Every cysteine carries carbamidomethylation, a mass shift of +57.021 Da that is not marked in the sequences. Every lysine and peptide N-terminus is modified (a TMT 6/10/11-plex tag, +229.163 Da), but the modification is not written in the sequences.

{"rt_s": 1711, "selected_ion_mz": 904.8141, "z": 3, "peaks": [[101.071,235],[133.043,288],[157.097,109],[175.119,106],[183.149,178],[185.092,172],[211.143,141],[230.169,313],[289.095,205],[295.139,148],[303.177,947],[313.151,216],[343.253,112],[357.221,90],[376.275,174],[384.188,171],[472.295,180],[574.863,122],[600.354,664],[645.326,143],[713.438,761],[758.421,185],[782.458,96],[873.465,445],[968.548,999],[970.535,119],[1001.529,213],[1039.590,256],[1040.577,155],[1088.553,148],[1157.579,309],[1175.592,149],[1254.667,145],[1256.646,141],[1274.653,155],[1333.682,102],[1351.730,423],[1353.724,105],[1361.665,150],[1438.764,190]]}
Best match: IEQICQSSVSPSQAPLLNLDQR
Match probability: 0.99
Lower-ranked matches: none found
Monoisotopic mass: 2711.4115 Da | Intensity explained: 89% | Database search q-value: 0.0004 | Protein's organism: Gallus gallus | Precursor neutral mass: 2711.420 Da | Stretches of unproven order: S12-Q13, P15-L16, N18-D20
Marked peaks:
101.07: Imm-Q
133.04: Imm-C(cam)
157.10: int. SP-CO
175.12: y1
183.15: int. PL-CO
185.09: int. SP
211.14: int. PL
230.17: intact tag
289.10: int. CQ
295.14: int. PSQ-H2O
303.18: y2
313.15: int. PSQ
343.25: b1
384.19: int. PSQA
472.30: b2
600.35: b3
645.33: y5
713.44: b4
758.42: y6
873.47: b5
968.55: y8
1001.53: b6
1039.59: y9
1088.55: b7
1157.58: b8-H2O
1175.59: b8
1254.67: y11
1256.65: b9-H2O
1274.65: b9
1351.73: y12
1438.76: y13

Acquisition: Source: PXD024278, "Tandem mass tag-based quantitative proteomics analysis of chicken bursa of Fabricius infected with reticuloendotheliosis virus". Origin (species): Gallus gallus. The sample: strain: specific-pathogen-free chicken; material: bursa of Fabricius; fraction: 5. Digestion was done with trypsin. Which instrument and fragmentation? Q Exactive Plus and HCD.